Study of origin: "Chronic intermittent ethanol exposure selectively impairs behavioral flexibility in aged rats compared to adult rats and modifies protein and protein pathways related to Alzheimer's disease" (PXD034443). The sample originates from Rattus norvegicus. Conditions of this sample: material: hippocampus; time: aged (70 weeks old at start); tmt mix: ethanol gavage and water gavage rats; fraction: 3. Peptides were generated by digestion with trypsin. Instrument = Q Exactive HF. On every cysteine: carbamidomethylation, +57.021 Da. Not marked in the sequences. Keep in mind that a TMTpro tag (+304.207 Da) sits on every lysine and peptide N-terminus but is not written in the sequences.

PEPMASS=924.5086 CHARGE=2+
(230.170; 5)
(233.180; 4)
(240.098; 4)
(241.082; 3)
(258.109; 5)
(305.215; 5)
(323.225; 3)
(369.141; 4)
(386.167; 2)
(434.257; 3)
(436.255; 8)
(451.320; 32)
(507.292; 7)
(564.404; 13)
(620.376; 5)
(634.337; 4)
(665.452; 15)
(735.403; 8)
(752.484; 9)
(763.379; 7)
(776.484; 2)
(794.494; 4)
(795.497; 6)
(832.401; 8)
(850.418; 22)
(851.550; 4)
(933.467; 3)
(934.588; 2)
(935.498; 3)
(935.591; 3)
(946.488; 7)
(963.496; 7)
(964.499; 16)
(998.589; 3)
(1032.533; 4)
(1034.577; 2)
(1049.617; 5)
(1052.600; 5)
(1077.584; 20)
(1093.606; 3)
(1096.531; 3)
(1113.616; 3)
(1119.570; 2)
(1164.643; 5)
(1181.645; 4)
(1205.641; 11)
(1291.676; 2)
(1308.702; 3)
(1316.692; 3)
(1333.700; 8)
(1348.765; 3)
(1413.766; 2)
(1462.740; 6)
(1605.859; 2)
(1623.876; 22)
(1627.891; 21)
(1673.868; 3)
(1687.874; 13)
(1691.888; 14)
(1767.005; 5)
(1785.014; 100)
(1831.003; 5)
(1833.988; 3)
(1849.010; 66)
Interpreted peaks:
451.32,y1
564.40,y2
665.45,y3
752.48,y4
851.55,y5
998.59,y6
1113.62,y7
436.26,b1
507.29,b2
620.38,b3
735.40,b4
1096.53,b7
934.59,y6-CH4SO
1049.62,y7-CH4SO
1164.64,y8-CH4SO
1348.77,y10-CH4SO
933.47,b6-CH4SO
1032.53,b7-CH4SO
1119.57,b8-CH4SO
1333.70,b10-CH4SO
305.22,tag ion
935.59,y6-CH4SO iso1
Top candidate: MALDDM[Oxidation]VSTLK
How sure: 99%
Alternatives: none found
Elemental formula: C67[13C]14H140N14[15N]4O25S2
Calculated mass: 1847.0030 Da
Share of listed intensity explained: 26%
Bond coverage: 10 of 10
Likely also present: EAEESLLQQEQEQEETLK (3+, m/z 923.81): b3 634.34, b4 763.38, y4 794.49, b6 963.50, y8 1308.70